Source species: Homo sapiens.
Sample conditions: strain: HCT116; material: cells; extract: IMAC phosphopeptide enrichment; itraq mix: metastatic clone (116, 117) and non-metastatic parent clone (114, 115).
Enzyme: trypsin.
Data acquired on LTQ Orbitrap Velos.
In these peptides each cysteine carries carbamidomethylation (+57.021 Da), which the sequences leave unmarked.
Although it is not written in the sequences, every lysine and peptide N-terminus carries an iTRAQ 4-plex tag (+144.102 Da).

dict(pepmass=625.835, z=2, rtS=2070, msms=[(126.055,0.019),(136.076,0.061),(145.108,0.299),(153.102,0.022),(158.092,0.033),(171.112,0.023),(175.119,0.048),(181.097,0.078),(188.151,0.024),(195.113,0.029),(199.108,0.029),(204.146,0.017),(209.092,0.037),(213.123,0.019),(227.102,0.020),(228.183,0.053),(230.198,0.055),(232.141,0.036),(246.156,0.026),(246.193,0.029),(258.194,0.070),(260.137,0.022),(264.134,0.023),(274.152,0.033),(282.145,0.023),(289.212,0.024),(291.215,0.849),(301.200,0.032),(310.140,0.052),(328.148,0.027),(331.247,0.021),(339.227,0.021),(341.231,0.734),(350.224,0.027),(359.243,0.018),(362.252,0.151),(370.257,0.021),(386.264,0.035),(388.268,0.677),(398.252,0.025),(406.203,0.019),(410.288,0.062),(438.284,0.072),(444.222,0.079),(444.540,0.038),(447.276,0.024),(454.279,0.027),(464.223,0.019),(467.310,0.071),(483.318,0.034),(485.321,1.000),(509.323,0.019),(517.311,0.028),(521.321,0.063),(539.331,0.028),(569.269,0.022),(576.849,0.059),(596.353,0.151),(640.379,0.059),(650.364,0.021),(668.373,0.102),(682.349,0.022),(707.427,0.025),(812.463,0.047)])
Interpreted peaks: 145.108 is whole tag | 171.112 is internal PT-CO | 181.097 is internal PT-H2O | 195.113 is internal PP | 199.108 is internal PT | 209.092 is internal EP-H2O | 227.102 is internal EP | 230.198 is a1 | 258.194 is b1 | 291.215 is y1 | 310.140 is internal PTE-H2O | 328.148 is internal PTE | 341.231 is b2-H3PO4 | 370.257 is y2-H2O | 388.268 is y2 | 438.284 is b3-H3PO4 | 467.310 is y3-H2O | 485.321 is y3 | 539.331 is b4-H3PO4 | 576.849 is parent-H3PO4²⁺ | 596.353 is y4-H2O | 668.373 is b5-H3PO4 | 812.463 is y6
Call: IT(ph)PTEPPK - 99%
Monoisotopic mass: 1249.6563 Da | Intensity explained: 76% | Bonds covered: 5 of 7 | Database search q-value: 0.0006 | Protein match: Intersectin-1 (ITSN1, Q15811) | Location: 1143-1150 | Taxon: Homo sapiens | Neutral mass: 1249.655 Da | Order taken from the database: P3-E5